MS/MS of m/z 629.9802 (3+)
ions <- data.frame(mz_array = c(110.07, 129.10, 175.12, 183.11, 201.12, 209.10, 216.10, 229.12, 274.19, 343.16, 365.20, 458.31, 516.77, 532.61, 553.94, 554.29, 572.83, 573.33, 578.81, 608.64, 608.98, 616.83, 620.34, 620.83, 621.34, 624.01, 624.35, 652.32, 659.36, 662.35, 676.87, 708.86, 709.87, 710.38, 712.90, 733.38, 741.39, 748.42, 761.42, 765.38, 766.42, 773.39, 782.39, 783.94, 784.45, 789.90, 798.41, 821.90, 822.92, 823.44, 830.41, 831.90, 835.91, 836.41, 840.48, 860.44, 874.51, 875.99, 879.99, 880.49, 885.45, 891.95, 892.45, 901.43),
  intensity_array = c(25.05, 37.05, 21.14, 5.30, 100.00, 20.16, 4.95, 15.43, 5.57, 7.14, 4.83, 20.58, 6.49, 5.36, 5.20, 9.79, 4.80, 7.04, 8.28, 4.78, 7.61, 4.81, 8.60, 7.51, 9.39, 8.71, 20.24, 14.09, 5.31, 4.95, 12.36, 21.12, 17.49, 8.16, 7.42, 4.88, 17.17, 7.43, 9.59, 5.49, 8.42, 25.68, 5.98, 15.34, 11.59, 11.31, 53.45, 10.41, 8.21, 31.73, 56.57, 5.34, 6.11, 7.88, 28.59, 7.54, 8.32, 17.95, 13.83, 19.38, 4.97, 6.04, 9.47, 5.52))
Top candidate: DLNELM[Oxidation]RVW[Dioxidation]ENKHR (80%)
Observed mass: 1886.919 Da
Ion assignments:
| m/z | ion |
|---|---|
| 201.12 | a2 |
| 830.41 | y12(2+) |
| 798.41 | y12-CH4SO(2+) |
| 773.39 | y11(2+) |
| 110.07 | immonium H |
| 175.12 | y1 |
| 708.86 | y10(2+) |
| 741.39 | y11-CH4SO(2+) |
| 229.12 | b2 |
| 652.32 | y9(2+) |
| 676.87 | y10-CH4SO(2+) |
| 821.90 | y12-NH3(2+) |
| 578.81 | y8(2+) |
| 608.98 | parent-CH4SO(3+) 13C |
| 343.16 | b3 |
| 901.43 | y6 |
| 553.94 | y12(3+) |
| 608.64 | parent-CH4SO(3+) |

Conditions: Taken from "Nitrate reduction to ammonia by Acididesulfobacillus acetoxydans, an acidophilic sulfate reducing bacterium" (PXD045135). Biological source: Acididesulfobacillus acetoxydans. The sample: strain: DSM 29876; material: cells; medium: anoxic basal medium with glycerol and yeast extract; time: mid-exponential phase; treatment: sulfate as electron acceptor (20 mM sulfate). The peptides result from digestion with trypsin. Spectra were recorded on Orbitrap Exploris 480 using HCD fragmentation.